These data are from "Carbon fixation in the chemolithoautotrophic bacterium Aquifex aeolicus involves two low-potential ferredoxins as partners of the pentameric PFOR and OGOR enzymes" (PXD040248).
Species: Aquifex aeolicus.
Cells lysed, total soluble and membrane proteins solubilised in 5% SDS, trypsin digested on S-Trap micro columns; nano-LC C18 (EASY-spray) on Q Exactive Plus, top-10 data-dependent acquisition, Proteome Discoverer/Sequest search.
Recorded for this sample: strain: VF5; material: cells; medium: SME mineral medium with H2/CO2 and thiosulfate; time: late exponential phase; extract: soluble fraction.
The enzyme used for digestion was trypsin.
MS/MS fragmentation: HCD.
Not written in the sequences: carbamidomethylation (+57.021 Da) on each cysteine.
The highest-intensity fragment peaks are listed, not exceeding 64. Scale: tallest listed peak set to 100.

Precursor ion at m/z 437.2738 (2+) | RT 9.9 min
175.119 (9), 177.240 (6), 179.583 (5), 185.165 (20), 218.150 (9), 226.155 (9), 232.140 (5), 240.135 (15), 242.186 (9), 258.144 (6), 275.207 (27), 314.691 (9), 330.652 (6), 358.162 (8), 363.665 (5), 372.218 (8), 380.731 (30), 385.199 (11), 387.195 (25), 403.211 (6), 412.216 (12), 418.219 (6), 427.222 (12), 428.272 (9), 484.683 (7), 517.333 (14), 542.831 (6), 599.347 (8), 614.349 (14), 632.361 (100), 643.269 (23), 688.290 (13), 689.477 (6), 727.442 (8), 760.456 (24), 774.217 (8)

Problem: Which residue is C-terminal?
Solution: K, that is, lysine.

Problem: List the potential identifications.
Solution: LKDLEKK
Confidence: 90%
Other candidates: IKDLEKK, 10%

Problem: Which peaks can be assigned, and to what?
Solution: 240.135: internal EK-H2O; 242.186: b2; 258.144: internal EK; 275.207: y2; 358.162: internal DLE; 372.218: y6-NH3++; 380.731: y6++; 428.272: precursor-H2O++; 517.333: y4; 614.349: y5-H2O; 632.361: y5; 760.456: y6

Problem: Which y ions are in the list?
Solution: y2, y4, y5 and y6.